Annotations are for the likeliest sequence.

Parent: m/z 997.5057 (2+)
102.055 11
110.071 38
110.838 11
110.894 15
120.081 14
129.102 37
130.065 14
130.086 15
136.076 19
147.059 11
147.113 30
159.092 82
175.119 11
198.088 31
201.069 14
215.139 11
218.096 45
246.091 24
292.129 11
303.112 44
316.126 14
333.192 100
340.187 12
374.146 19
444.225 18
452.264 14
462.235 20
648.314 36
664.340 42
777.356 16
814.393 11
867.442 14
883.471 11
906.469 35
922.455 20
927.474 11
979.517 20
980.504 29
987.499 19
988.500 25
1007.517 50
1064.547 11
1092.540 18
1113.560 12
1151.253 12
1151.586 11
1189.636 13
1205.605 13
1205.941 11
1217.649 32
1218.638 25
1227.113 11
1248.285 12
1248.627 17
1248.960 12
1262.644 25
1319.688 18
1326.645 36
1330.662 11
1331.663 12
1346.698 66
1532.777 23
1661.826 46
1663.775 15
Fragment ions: {"y1": 147.113, "y2": 333.192, "y3": 462.235, "y4": 648.314, "y5": 777.356, "y7": 987.499, "y10": 1330.662, "b4": 452.264, "b6": 664.340, "b8": 906.469, "b9": 1007.517, "b11": 1217.649, "b12": 1346.698, "b13": 1532.777, "b14": 1661.826, "y1-H2O": 129.102, "y1-NH3": 130.086, "y3-H2O": 444.225, "a9": 979.517, "p-H2O²⁺": 988.500, "PIE internal": 340.187, "Imm-E": 102.055, "Imm-W": 159.092, "y10 iso1": 1331.663}
Sequence: (-17.03)-QALRPDLETPIEWEWK (prob. 99%)
Modifications: cyclisation to pyroglutamate on the N-terminus; Theoretical neutral mass: 1992.9945 Da; Intensity explained: 52%; Backbone bonds with an ion: 9 of 15; Source protein: OsmC family protein (Amuc_1538, B2ULH2); Location: 121-136; Protein's organism: Akkermansia muciniphila

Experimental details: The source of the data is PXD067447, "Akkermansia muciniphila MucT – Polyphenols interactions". The sample was taken from Akkermansia muciniphila ATCC BAA-835. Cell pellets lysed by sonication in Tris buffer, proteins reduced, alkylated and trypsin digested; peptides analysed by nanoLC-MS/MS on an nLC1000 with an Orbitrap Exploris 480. The sample: strain: MucT (ATCC BAA-835); material: cells; medium: basal medium; treatment: vehicle control; time: 12 h. Proteins were subjected to digestion with trypsin. MS/MS on Orbitrap Exploris 480, fragmentation by HCD.